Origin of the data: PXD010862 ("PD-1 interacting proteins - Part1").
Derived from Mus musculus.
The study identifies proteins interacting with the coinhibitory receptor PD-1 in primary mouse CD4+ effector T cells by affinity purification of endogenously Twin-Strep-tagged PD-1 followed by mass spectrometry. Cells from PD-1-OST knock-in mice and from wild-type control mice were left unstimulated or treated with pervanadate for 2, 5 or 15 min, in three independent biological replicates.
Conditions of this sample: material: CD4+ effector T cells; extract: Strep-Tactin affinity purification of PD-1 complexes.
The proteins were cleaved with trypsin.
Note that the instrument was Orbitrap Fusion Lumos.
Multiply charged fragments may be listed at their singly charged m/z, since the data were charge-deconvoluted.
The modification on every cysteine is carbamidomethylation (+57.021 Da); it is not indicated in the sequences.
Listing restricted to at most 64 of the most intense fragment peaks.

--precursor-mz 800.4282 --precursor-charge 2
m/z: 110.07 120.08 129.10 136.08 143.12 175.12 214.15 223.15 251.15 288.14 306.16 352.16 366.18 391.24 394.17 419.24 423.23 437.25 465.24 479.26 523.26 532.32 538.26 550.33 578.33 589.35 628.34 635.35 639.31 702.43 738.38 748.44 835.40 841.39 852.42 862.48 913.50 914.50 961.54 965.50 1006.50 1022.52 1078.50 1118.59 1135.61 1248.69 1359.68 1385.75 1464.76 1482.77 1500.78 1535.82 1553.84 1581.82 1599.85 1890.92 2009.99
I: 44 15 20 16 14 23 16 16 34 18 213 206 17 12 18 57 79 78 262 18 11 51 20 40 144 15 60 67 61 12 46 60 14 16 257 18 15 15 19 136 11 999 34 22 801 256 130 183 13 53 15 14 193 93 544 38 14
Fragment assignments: 175.12 (y1 +R), 423.23 (y3 +FT), 538.26 (y4 +D), 639.31 (y5 +T), 738.38 (y6 +V), 852.42 (y7 +N), 965.50 (y8 +I), 1022.52 (y9 +G), 1135.61 (y10 +L), 1248.69 (y11 +L), 1385.75 (y12 +H), 1500.78 (y13 +S[Formyl]), 352.16 (b3 +VS[Formyl]H), 465.24 (b4 +L), 578.33 (b5 +L), 635.35 (b6 +G), 748.44 (b7 +I), 862.48 (b8 +N), 961.54 (b9 +V), 835.40 (y7-NH3), 1118.59 (y10-NH3), 1482.77 (y13-H2O), 437.25 (a4), 550.33 (a5), 1599.85 (precursor), 223.15 (int. HL-CO), 251.15 (int. HL), 366.18 (int. S[Formyl]HL), 479.26 (int. S[Formyl]HLL), 110.07 (imm(H)), 120.08 (imm(F))
Candidate: VS[Formyl]HLLGINVTDFTR
Estimated confidence: probable
Next best: none
Elemental formula: C71H114N20O22
Theoretical neutral mass: 1598.8417 Da
Precursor error: +0.1 ppm
Bond coverage: 12 of 13
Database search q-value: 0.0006
Organism: Mus musculus
Measured neutral mass: 1598.842 Da